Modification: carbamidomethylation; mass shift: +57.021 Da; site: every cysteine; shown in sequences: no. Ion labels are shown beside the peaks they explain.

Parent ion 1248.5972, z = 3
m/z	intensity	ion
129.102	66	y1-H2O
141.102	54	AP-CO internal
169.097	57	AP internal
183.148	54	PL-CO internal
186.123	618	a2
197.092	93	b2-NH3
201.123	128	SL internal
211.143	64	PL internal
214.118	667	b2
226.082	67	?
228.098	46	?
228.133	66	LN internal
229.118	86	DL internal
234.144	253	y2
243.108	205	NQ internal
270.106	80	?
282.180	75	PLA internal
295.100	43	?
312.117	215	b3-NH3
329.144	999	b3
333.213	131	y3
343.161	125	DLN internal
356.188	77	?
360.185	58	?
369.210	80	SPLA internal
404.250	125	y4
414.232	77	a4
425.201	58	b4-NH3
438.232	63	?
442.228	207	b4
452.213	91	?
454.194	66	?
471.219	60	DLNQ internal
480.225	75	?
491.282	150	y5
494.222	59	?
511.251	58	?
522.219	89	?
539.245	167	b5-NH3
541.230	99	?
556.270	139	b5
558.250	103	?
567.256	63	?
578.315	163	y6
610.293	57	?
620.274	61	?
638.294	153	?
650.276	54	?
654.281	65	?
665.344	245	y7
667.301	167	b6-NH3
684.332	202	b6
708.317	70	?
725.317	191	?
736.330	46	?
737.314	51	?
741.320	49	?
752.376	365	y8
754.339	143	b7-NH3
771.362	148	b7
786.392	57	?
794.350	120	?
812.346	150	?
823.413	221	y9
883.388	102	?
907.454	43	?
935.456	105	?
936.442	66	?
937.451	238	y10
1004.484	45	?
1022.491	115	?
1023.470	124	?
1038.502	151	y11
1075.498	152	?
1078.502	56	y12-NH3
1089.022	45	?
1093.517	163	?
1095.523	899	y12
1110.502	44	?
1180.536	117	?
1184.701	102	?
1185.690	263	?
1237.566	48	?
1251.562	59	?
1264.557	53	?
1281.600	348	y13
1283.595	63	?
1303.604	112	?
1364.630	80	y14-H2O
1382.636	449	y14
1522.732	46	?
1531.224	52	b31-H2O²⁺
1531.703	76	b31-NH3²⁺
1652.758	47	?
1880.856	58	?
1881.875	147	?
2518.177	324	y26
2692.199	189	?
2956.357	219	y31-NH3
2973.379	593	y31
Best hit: NVDLNQSPLASSPSSAHSAPSNSLTWGTNASSSSAVSK (99%)
Mods: none
Elemental formula: C155H247N47O61
Theoretical neutral mass: 3742.7671 Da
Explained intensity: 69%
Backbone bonds with an ion: 20 of 37
Neutral mass: 3742.770 Da

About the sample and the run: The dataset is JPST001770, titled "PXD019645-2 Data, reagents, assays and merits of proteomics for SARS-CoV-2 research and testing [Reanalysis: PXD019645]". The digest was prepared with trypsin. Instrument: Orbitrap Fusion Lumos.